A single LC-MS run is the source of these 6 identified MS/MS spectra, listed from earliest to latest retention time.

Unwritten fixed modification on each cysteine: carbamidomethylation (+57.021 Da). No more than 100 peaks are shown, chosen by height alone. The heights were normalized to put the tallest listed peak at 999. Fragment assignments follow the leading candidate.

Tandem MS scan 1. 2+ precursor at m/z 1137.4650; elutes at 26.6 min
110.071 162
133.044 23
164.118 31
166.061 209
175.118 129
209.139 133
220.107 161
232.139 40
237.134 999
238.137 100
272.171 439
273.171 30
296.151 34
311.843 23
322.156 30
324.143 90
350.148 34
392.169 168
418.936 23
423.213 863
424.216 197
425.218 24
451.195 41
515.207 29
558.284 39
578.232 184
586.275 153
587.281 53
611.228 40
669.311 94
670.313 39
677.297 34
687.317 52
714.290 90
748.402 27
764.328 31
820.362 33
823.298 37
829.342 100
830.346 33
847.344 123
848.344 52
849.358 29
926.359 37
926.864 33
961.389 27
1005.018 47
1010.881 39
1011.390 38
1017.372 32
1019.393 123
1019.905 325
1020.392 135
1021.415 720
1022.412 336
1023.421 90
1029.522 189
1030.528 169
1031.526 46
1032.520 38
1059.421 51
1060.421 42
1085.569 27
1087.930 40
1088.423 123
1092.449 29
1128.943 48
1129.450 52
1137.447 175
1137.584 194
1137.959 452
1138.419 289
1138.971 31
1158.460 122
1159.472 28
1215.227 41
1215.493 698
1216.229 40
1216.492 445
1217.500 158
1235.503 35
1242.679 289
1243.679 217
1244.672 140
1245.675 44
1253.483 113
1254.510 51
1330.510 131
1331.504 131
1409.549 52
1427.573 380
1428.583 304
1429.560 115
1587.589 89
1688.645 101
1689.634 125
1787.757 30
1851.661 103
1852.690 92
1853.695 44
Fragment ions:
175.118  y1
232.139  y2
392.169  y3
578.232  y5
677.297  y6
764.328  y7
1021.415  y9
1158.460  y10
1215.493  y11
1330.510  y12
1427.573  y13
714.290  y13^2
1587.589  y14
1688.645  y15
926.359  y16^2
1019.393  y17^2
1087.930  y18^2
237.134  b2
423.213  b3
586.275  b4
687.317  b5
847.344  b6
1059.421  b8
1409.549  y13-H2O
1010.881  y17-NH3^2
669.311  b5-H2O
829.342  b6-H2O
1235.503  b10-H2O
209.139  a2
1128.943  precursor-NH3^2
296.151  HW-CO internal
322.156  WY-CO internal
324.143  HW internal
350.148  WY internal
451.195  WYT internal
611.228  WYTC internal
110.071  imm. H
133.044  imm. C(cam)
238.137  b2+i
424.216  b3+i
425.218  b3+2i
587.281  b4+i
670.313  b5-H2O+i
830.346  b6-H2O+i
848.344  b6+i
926.864  y16^2+i
1011.390  y17-NH3^2+i
1022.412  y9+i
1023.421  y9+2i
1060.421  b8+i
1129.450  precursor-NH3^2+i
1159.472  y10+i
1216.492  y11+i
1217.500  y11+2i
1331.504  y12+i
1428.583  y13+i
1689.634  y15+i
Leading candidate: VHWYTCPN(+0.98)GHPCSVGECGR
Posterior probability: 0.99
Lower-ranked matches: none close
Calculated mass: 2272.9201 Da; Explained intensity: 64%; Source protein: E3 ubiquitin-protein ligase RNF213 (RNF213, Q63HN8)

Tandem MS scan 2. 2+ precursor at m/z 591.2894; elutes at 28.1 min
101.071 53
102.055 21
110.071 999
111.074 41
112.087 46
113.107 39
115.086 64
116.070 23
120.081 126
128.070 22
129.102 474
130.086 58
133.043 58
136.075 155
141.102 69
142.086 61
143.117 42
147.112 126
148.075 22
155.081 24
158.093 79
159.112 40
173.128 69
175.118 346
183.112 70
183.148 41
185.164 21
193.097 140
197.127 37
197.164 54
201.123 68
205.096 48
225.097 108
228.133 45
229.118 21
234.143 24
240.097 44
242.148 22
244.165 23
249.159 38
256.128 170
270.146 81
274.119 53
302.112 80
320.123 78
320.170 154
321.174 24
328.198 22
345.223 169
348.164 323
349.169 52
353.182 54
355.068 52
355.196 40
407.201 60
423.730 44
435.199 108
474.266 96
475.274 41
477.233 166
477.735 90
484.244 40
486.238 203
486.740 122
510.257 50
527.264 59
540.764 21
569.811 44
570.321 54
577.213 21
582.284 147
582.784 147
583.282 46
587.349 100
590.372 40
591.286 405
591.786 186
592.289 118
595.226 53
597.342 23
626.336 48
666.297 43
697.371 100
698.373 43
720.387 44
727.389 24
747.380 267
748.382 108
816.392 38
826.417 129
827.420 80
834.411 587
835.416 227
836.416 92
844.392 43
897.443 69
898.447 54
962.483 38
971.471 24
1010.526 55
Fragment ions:
175.118  y1
345.223  y3
474.266  y4
587.349  y5
747.380  y6
834.411  y7
971.471  y8
486.238  y8^2
348.164  b3
435.199  b4
595.226  b5
158.093  y1-NH3
328.198  y3-NH3
570.321  y5-NH3
477.233  y8-H2O^2
527.264  y9-NH3^2
193.097  b2-H2O
577.213  b5-H2O
183.112  a2
320.170  a3
407.201  a4
582.284  precursor-H2O^2
591.286  precursor^2
225.097  HS internal
274.119  CL internal
101.071  imm. Q
102.055  imm. E
110.071  imm. H
112.087  imm. R-NH3
133.043  imm. C(cam)
111.074  imm. H+i
321.174  a3+i
349.169  b3+i
475.274  y4+i
477.735  y8-H2O^2+i
486.740  y8^2+i
582.784  precursor-H2O^2+i
583.282  precursor-H2O^2+2i
591.786  precursor^2+i
592.289  precursor^2+2i
748.382  y6+i
835.416  y7+i
836.416  y7+2i
Leading candidate: (-17.03)-QVHSCLEGLR
Posterior probability: 0.99
Lower-ranked matches: none close
Calculated mass: 1180.5659 Da; Explained intensity: 64%; Source protein: Mitochondrial potassium channel (CCDC51, Q96ER9)

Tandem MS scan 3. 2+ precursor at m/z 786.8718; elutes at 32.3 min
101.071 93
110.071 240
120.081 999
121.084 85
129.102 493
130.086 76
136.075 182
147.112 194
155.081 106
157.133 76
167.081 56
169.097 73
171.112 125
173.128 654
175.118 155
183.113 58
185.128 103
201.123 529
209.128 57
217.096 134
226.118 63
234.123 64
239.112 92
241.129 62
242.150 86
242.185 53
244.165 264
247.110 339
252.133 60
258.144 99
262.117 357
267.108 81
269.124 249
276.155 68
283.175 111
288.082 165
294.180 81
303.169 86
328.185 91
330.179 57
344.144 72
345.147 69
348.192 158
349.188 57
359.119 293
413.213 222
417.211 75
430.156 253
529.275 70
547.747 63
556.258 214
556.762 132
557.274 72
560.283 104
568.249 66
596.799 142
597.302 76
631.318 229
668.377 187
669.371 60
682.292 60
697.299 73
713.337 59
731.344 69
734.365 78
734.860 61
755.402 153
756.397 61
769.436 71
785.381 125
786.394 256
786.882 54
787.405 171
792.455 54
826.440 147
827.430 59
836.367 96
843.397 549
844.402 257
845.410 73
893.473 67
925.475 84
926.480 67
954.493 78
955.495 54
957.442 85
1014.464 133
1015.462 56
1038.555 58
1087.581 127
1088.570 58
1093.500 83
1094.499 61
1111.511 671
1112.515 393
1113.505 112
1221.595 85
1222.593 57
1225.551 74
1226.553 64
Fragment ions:
147.112  y1
276.155  y2
413.213  y3
560.283  y4
631.318  y5
843.397  y7
957.442  y8
1014.464  y9
1111.511  y10
556.258  y10^2
1225.551  y11
201.123  b2
348.192  b3
129.102  y1-H2O
130.086  y1-NH3
258.144  y2-H2O
1093.500  y10-H2O
547.747  y10-NH3^2
183.113  b2-H2O
330.179  b3-H2O
173.128  a2
155.081  PG internal
234.123  FN-CO internal
239.112  HE-CO internal
262.117  FN internal
267.108  HE internal
269.124  NPG internal
568.249  PDAFH internal
110.071  imm. H
120.081  imm. F
121.084  imm. F+i
556.762  y10^2+i
844.402  y7+i
845.410  y7+2i
1015.462  y9+i
1094.499  y10-H2O+i
1112.515  y10+i
1226.553  y11+i
Leading candidate: SLFNPGNPDAFHEK
Posterior probability: 0.99
Lower-ranked matches: none close
Calculated mass: 1571.7369 Da; Explained intensity: 56%; Source protein: Conserved oligomeric Golgi complex subunit 2 (COG2, Q14746)

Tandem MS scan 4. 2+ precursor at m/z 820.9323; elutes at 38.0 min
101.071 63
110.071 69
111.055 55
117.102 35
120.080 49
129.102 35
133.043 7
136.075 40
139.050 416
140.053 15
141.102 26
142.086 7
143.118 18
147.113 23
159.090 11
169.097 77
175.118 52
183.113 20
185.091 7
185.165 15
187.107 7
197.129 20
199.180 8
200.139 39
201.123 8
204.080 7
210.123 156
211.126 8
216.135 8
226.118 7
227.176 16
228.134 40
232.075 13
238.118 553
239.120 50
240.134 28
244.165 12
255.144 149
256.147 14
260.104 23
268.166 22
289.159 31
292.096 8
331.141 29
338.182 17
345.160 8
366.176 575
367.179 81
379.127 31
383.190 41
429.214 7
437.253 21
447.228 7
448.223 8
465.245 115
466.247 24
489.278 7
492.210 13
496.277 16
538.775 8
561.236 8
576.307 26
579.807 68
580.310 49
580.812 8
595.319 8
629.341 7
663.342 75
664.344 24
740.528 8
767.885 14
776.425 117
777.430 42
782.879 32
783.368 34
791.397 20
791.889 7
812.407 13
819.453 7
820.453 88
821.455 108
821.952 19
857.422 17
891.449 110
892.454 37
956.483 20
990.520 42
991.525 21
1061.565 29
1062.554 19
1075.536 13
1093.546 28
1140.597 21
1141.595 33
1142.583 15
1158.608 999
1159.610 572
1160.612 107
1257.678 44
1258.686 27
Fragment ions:
175.118  y1
289.159  y3
489.278  y5
576.307  y6
663.342  y7
776.425  y8
891.449  y9
990.520  y10
1061.565  y11
1158.608  y12
579.807  y12^2
1257.678  y13
629.341  y13^2
1140.597  y12-H2O
1141.595  y12-NH3
139.050  b2-H2O
238.118  b3-H2O
366.176  b4-H2O
465.245  b5-H2O
228.134  a3
141.102  PA-CO internal
169.097  PA internal
183.113  IS-H2O internal
197.129  VP internal
201.123  IS internal
268.166  VPA internal
383.190  PAVD internal
496.277  PAVDI internal
101.071  imm. Q
140.053  b2-H2O+i
239.120  b3-H2O+i
367.179  b4-H2O+i
466.247  b5-H2O+i
580.310  y12^2+i
580.812  y12^2+2i
664.344  y7+i
777.430  y8+i
892.454  y9+i
991.525  y10+i
1159.610  y12+i
1160.612  y12+2i
1258.686  y13+i
Leading candidate: (+42.01)-GGVQVPAVDISSSLGGR
Posterior probability: 0.99
Lower-ranked matches: none close
Calculated mass: 1639.8529 Da; Explained intensity: 76%; Source protein: Neuroblast differentiation-associated protein AHNAK (AHNAK, Q09666)

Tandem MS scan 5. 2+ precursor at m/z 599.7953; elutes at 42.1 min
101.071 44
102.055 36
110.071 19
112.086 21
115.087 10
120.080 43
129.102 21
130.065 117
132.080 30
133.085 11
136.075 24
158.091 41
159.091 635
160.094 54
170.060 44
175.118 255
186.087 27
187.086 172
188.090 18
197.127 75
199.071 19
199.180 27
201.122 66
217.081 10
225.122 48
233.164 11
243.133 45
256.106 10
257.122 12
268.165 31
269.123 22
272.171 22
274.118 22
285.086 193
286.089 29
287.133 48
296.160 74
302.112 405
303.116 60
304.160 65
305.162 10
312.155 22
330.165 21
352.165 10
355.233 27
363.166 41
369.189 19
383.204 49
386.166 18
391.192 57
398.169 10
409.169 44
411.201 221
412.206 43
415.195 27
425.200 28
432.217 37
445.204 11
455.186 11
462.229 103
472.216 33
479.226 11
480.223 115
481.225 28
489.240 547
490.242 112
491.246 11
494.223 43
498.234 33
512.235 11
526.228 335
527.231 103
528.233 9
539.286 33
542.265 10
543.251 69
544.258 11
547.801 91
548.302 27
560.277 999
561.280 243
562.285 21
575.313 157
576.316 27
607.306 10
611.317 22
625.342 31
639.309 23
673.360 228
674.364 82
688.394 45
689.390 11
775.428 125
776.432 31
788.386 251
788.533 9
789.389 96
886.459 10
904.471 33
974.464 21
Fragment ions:
175.118  y1
304.160  y2
432.217  y3
489.240  y4
560.277  y5
673.360  y6
788.386  y7
974.464  y8
225.122  b2
411.201  b3
526.228  b4
639.309  b5
158.091  y1-NH3
287.133  y2-NH3
415.195  y3-NH3
472.216  y4-NH3
542.265  y5-H2O
543.251  y5-NH3
479.226  y8-NH3^2
197.127  a2
383.204  a3
498.234  a4
611.317  a5
186.087  GQ internal
257.122  AGQ internal
274.118  WD-CO internal
302.112  WD internal
386.166  AGQE internal
101.071  imm. Q
102.055  imm. E
112.086  imm. R-NH3
159.091  imm. W
160.094  imm. W+i
303.116  WD internal+i
305.162  y2+i
412.206  b3+i
490.242  y4+i
491.246  y4+2i
527.231  b4+i
528.233  b4+2i
544.258  y5-NH3+i
561.280  y5+i
562.285  y5+2i
674.364  y6+i
789.389  y7+i
Leading candidate: (-17.03)-QLWDIAGQER
Posterior probability: 0.99
Lower-ranked matches: none close
Calculated mass: 1197.5778 Da; Explained intensity: 71%

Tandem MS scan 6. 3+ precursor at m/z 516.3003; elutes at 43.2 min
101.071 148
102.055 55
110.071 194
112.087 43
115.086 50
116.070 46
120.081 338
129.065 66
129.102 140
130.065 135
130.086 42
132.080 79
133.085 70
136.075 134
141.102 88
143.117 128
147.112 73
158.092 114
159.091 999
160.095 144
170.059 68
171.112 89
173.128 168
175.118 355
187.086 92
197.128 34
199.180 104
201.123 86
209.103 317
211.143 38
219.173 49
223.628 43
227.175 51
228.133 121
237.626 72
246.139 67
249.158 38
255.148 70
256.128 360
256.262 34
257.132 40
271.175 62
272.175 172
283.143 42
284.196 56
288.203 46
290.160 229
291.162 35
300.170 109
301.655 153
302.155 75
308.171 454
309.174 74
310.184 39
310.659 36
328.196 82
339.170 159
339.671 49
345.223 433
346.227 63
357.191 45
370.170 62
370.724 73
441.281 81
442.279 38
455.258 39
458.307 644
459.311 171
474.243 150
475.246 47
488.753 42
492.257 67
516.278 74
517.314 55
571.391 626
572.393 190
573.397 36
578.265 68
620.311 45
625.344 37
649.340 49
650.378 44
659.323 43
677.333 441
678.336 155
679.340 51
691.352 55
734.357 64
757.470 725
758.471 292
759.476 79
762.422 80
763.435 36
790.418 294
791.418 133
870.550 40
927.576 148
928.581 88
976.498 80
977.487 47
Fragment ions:
175.118  y1
288.203  y2
345.223  y3
458.307  y4
571.391  y5
757.470  y6
870.550  y7
927.576  y8
209.103  b2
308.171  b3
492.257  b5
620.311  b6
310.659  b6^2
677.333  b7
339.170  b7^2
790.418  b8
976.498  b9
488.753  b9^2
158.092  y1-NH3
271.175  y2-NH3
328.196  y3-NH3
441.281  y4-NH3
370.724  y6-NH3^2
290.160  b3-H2O
474.243  b5-H2O
237.626  b5-H2O^2
301.655  b6-H2O^2
659.323  b7-H2O
649.340  a7
762.422  a8
143.117  AV-CO internal
171.112  AV internal
197.128  VP internal
199.180  LL-CO internal
227.175  LL internal
272.175  LW-CO internal
284.196  LLG internal
300.170  LW internal
357.191  GLW internal
370.170  PSQG internal
101.071  imm. Q
110.071  imm. H
112.087  imm. R-NH3
159.091  imm. W
160.095  imm. W+i
291.162  b3-H2O+i
302.155  b6-H2O^2+i
309.174  b3+i
339.671  b7^2+i
346.227  y3+i
459.311  y4+i
475.246  b5-H2O+i
572.393  y5+i
573.397  y5+2i
678.336  b7+i
679.340  b7+2i
758.471  y6+i
759.476  y6+2i
791.418  b8+i
928.581  y8+i
Leading candidate: HAVPSQGLWLLGLR
Posterior probability: 0.99
Lower-ranked matches: none close
Calculated mass: 1545.8780 Da; Explained intensity: 76%; Source protein: Tripartite motif-containing protein 72 (TRIM72, Q6ZMU5)

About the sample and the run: Sample origin: Homo sapiens. Experimental condition: run type: fraction series; strain: MHCC97H; material: cells; health: hepatocellular carcinoma; method: Q Exactive, data-dependent LC-MS/MS. Method used for fragmentation: HCD.